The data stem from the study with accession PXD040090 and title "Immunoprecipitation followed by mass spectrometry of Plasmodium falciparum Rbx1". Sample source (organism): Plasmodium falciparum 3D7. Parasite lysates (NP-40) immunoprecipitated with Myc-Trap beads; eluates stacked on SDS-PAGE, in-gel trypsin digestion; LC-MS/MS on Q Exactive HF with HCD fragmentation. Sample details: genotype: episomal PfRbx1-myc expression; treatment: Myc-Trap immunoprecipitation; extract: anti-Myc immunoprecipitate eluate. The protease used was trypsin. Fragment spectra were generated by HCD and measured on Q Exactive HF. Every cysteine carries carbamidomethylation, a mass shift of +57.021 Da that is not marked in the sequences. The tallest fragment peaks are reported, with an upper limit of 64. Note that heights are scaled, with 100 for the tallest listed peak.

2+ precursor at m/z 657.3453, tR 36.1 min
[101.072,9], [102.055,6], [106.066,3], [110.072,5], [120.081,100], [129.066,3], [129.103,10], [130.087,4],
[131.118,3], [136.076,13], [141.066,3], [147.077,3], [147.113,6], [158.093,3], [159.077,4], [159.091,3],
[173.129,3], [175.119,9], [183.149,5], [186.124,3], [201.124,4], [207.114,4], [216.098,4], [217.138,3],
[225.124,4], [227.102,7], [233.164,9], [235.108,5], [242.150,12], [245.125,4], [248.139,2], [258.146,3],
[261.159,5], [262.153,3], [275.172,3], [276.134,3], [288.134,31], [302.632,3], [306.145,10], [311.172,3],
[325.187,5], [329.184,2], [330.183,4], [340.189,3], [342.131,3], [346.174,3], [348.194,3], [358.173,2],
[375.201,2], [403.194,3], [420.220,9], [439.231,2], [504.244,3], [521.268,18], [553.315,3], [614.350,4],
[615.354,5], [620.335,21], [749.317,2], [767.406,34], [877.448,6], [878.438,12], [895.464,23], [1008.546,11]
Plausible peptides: {"ASFLQFVTGTSR": 0.99}
Modified residues: none
Molecular formula: C59H92N16O18
Theoretical neutral mass: 1312.6776 Da
Share of listed intensity explained: 76%
Bonds covered: 9 of 11
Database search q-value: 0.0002
Taxon: Plasmodium falciparum
Assignments:
[101.072,9] = immonium Q, [102.055,6] = ?, [106.066,3] = ?, [110.072,5] = ?, [120.081,100] = immonium F, [129.066,3] = ?, [129.103,10] = ?, [130.087,4] = ?,
[131.118,3] = ?, [136.076,13] = ?, [141.066,3] = b_2-H2O, [147.077,3] = ?, [147.113,6] = ?, [158.093,3] = y_1-NH3, [159.077,4] = b_2, [159.091,3] = ?,
[173.129,3] = int(VT-CO), [175.119,9] = y_1, [183.149,5] = ?, [186.124,3] = ?, [201.124,4] = int(VT), [207.114,4] = int(SF-CO), [216.098,4] = ?, [217.138,3] = ?,
[225.124,4] = ?, [227.102,7] = ?, [233.164,9] = int(FL-CO), [235.108,5] = int(SF), [242.150,12] = int(LQ), [245.125,4] = y_2-NH3, [248.139,2] = int(QF-CO), [258.146,3] = int(VTG),
[261.159,5] = int(FL), [262.153,3] = y_2, [275.172,3] = ?, [276.134,3] = int(QF), [288.134,31] = b_3-H2O, [302.632,3] = ?, [306.145,10] = b_3, [311.172,3] = ?,
[325.187,5] = ?, [329.184,2] = ?, [330.183,4] = int(SFL-H2O), [340.189,3] = ?, [342.131,3] = ?, [346.174,3] = y_3-NH3, [348.194,3] = int(SFL), [358.173,2] = ?,
[375.201,2] = y_7-H2O^2, [403.194,3] = y_4-NH3, [420.220,9] = y_4, [439.231,2] = y_8-H2O^2, [504.244,3] = y_5-NH3, [521.268,18] = y_5, [553.315,3] = ?, [614.350,4] = ?,
[615.354,5] = ?, [620.335,21] = y_6, [749.317,2] = ?, [767.406,34] = y_7, [877.448,6] = b_8-NH3, [878.438,12] = y_8-NH3, [895.464,23] = y_8, [1008.546,11] = y_9